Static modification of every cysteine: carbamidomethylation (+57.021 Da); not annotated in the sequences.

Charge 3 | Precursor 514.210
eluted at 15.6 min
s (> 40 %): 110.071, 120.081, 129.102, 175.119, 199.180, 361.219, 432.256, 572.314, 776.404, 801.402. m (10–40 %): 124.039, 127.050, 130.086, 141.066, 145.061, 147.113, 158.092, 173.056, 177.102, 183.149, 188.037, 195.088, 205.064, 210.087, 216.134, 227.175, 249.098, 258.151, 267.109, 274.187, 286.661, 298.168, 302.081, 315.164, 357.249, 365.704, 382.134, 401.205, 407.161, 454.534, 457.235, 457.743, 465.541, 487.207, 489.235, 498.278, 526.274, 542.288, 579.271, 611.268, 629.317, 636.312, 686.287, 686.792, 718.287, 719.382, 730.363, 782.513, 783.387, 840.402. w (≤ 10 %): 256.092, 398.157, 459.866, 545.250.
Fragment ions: 110.071 is immonium H, 432.256 is y4, 175.119 is y1, 120.081 is immonium F, 361.219 is y3, 572.314 is y6-64, 776.404 is y8-64, 145.061 is a2, 636.312 is y6, 489.235 is y9(2+), 611.268 is y11(2+), 840.402 is y8, 457.235 is y9-64(2+), 173.056 is b2, 274.187 is y2, 579.271 is y11-64(2+), 158.092 is y1-17, 719.382 is y7-64, 302.081 is b3-18, 382.134 is int. DEH, 783.387 is y7, 256.092 is b3-64
Suggested sequence: DGM[+15.9949]DEHGFGM[+15.9949]ASVR (99%)
Mods: oxidation on M3 and oxidation on M10 | Chemical formula: C61H93N19O24S2 | Intensity explained: 48% | Bonds covered: 10 of 13 | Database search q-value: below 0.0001 | Source protein: 2-amino-3-ketobutyrate coenzyme A ligase (kbl, B6ESA3) | Residues: 67-80 | Protein's organism: Aliivibrio salmonicida | Neutral mass: 1539.608 Da | Residues the ladder does not order: D1-G2, D4-E5, G9-M10

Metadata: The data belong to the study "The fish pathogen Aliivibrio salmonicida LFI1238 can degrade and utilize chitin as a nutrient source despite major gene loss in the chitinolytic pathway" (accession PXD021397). Biological source: Aliivibrio salmonicida LFI1238. Experimental condition: strain: LFI1238; medium: minimal medium with 1% beta-chitin as sole carbon source; time: mid-exponential phase. enzyme=trypsin. These are HCD spectra acquired on Q Exactive.